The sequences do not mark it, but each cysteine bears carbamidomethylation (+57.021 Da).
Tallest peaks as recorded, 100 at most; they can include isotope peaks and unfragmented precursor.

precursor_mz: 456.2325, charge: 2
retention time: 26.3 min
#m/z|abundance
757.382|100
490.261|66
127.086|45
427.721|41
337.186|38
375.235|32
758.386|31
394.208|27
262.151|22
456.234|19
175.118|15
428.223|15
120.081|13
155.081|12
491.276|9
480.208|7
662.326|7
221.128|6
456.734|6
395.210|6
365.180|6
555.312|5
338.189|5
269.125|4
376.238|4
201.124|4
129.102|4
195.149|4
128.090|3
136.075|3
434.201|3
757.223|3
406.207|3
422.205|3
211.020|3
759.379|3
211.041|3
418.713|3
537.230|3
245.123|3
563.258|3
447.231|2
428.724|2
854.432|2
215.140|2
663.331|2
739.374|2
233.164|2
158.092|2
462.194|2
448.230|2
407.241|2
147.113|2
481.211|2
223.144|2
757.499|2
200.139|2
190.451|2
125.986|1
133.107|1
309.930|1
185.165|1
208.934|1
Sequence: GPN[-17.0265]GLDLSR, probability 45%
Assignments: 757.382 y7+; 490.261 y4+; 127.086 a2+; 427.721 y8++; 375.235 y3+; 758.386 y7+ 13C; 394.208 a5+; 262.151 y2+; 456.234 p++; 175.118 y1+; 428.223 y8++ 13C; 155.081 b2+; 480.208 int(PN[-17.0265]GLD); 456.734 p++ 13C; 395.210 a5+ 13C; 365.180 int(PN[-17.0265]GL); 376.238 y3+ 13C; 201.124 int(LS); 128.090 a2+ 13C; 422.205 b5+; 418.713 y8-H2O++; 537.230 b6+; 245.123 y2-NH3+; 447.231 p-H2O++; 428.724 y8++ 13C2; 854.432 y8+; 739.374 y7-H2O+; 158.092 y1-NH3+; 481.211 int(PN[-17.0265]GLD) 13C

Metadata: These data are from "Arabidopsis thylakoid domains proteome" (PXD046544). Sample species: Arabidopsis thaliana. Sample conditions: strain: Col-0; genotype: wild type; material: thylakoid grana fraction. Digestion protease: trypsin. MS instrument: Q Exactive | fragmentation: HCD.